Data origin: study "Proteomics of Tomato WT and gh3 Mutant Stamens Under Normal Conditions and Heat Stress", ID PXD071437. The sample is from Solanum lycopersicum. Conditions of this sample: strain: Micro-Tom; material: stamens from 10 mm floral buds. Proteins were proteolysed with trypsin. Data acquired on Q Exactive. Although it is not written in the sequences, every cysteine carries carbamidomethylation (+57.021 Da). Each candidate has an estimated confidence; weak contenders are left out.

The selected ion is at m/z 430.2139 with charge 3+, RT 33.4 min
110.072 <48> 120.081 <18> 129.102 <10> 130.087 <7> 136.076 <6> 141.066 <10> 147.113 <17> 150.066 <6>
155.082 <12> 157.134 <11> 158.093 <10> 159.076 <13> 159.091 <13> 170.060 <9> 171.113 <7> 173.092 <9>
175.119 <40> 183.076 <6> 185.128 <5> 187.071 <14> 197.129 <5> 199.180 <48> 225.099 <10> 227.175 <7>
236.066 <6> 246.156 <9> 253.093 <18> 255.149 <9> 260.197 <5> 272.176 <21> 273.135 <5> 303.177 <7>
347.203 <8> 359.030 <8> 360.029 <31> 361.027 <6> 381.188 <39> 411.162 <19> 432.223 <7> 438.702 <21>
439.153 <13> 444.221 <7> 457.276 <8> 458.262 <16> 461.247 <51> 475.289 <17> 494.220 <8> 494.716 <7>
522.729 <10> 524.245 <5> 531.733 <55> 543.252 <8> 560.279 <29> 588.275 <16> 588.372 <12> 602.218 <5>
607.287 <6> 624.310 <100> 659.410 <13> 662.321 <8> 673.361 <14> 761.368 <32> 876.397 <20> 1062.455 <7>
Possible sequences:
1. ILGEDHYNTAR (0.99)
Monoisotopic mass: 1287.6208 Da | Precursor error: -0.7 ppm | Share of listed intensity explained: 61% | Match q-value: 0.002 | Neutral mass: 1287.620 Da | Stretches of unproven order: G3-E4
Assigned peaks: 175.119 is y1, 246.156 is y2, 347.203 is y3, 461.247 is y4, 624.310 is y5, 761.368 is y6, 381.188 is y6++, 876.397 is y7, 438.702 is y7++, 1062.455 is y9, 531.733 is y9++, 588.275 is y10++, 227.175 is b2, 158.093 is y1-NH3, 444.221 is y4-NH3, 607.287 is y5-NH3, 494.220 is y8-H2O++, 522.729 is y9-H2O++, 199.180 is a2, 155.082 is int. TA-H2O, 159.076 is int. GE-CO, 171.113 is int. LG, 173.092 is int. TA, 187.071 is int. GE, 225.099 is int. DH-CO, 253.093 is int. DH, 110.072 is imm H, 136.076 is imm Y